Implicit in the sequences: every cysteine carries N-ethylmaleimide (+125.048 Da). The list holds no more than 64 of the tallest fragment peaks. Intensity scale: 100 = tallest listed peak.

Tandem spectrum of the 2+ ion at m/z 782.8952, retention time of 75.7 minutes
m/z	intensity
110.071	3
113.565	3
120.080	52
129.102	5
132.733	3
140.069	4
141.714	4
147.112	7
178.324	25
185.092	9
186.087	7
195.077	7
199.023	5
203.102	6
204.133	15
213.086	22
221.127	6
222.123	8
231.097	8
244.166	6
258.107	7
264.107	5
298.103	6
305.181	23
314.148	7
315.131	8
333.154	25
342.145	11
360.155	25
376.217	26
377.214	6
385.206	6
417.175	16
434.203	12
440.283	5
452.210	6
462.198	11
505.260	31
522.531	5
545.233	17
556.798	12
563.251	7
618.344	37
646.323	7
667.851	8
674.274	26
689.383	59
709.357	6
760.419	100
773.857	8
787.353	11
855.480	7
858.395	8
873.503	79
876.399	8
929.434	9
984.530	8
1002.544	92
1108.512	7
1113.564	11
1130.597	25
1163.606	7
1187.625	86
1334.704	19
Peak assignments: 120.080: imm F, 129.102: y1-H2O, 147.112: y1, 186.087: int GQ, 203.102: a2, 204.133: y2, 213.086: b2-H2O, 231.097: b2, 258.107: int QE, 305.181: y3, 315.131: int GQE, 333.154: int FGQ, 360.155: b3-H2O, 376.217: y4, 385.206: int ELAA, 417.175: b4-H2O, 434.203: int TFGQ, 462.198: int FGQE, 505.260: y5, 545.233: b5-H2O, 556.798: y11-H2O++, 563.251: b5, 618.344: y6, 667.851: y13++, 674.274: b6-H2O, 689.383: y7, 709.357: y14-H2O++, 760.419: y8, 787.353: b7-H2O, 855.480: y9-H2O, 858.395: b8-H2O, 873.503: y9, 876.399: b8, 929.434: b9-H2O, 984.530: y10-H2O, 1002.544: y10, 1113.564: y11-NH3, 1130.597: y11, 1187.625: y12, 1334.704: y13
Best match: ETFGQELAALEATGK
Estimated confidence: firm
Next best: -
Modified residues: none
Precursor error: -1.4 ppm
Intensity explained: 85%
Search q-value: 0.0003
Precursor neutral mass: 1563.776 Da
Order not shown by the fragments: E1-T2

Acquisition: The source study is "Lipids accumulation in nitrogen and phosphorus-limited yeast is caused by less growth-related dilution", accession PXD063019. Species in the dataset: Yarrowia lipolytica and Rhodotorula toruloides. Sample details: strain: IFO0880; material: cells; method: label-free data-dependent acquisition, Orbitrap Fusion Lumos. The protease here was trypsin. Fragment ions were generated by HCD.